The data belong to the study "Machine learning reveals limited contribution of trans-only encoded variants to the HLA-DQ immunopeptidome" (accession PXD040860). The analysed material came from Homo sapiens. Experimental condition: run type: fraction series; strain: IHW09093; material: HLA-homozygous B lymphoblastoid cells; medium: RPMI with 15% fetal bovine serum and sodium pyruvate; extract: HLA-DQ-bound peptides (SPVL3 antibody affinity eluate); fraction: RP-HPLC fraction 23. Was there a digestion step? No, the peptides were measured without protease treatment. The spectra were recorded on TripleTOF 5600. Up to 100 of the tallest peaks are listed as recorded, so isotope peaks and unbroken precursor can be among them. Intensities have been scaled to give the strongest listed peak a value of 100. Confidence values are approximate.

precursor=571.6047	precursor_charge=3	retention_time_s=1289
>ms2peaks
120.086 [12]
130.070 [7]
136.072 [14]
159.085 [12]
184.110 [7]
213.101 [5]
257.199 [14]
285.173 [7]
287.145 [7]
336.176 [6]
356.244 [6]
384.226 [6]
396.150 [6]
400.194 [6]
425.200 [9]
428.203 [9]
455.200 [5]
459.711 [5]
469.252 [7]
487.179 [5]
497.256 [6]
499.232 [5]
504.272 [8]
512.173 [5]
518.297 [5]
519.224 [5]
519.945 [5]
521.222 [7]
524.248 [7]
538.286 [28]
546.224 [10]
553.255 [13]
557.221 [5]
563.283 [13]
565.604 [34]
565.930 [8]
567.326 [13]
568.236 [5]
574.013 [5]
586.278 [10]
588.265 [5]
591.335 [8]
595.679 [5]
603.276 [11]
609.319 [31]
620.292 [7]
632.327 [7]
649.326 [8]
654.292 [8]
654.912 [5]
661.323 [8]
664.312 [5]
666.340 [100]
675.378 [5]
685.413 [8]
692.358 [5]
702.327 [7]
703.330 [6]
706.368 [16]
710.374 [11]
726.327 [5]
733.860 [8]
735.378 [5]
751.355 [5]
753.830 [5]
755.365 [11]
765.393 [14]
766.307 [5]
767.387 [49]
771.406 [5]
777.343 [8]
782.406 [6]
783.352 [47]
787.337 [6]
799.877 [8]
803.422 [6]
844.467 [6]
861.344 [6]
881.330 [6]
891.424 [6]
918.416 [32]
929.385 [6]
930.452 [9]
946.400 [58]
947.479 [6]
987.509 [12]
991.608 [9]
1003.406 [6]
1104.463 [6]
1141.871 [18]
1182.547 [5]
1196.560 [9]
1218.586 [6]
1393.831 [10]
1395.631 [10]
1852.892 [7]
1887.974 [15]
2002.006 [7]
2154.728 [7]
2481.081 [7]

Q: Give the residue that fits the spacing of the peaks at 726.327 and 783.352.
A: Taking the difference yields 57.025, in agreement with glycine (G), residue mass 57.021.

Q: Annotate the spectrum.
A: 538.286 (y4), 609.319 (y5), 666.340 (y6), 767.387 (y7), 930.452 (y8), 799.877 (y13++), 400.194 (b3), 726.327 (b5), 783.352 (b6), 946.400 (b7), 1104.463 (b9), 588.265 (b10++), 649.326 (y6-NH3), 546.224 (b4-NH3), 766.307 (b6-NH3), 929.385 (b7-NH3), 918.416 (a7), 565.604 (precursor-H2O+++), 565.930 (precursor-NH3+++)

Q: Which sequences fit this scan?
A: {"NERYYGYTGAFRCL": "90%"}

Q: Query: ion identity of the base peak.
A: The signal at m/z 666.340 is annotated y6: the last 6 residues (GAFRCL), charge 1+.

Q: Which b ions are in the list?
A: b3, b5, b6, b7, b9 and b10.

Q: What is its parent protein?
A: Lactotransferrin (LTF, P02788), residues 541 to 554; the same sequence is also encoded elsewhere (other genes: 1).

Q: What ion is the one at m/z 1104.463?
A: The ion b9 accounts for m/z 1104.463: the first 9 residues (NERYYGYTG), charge 1+.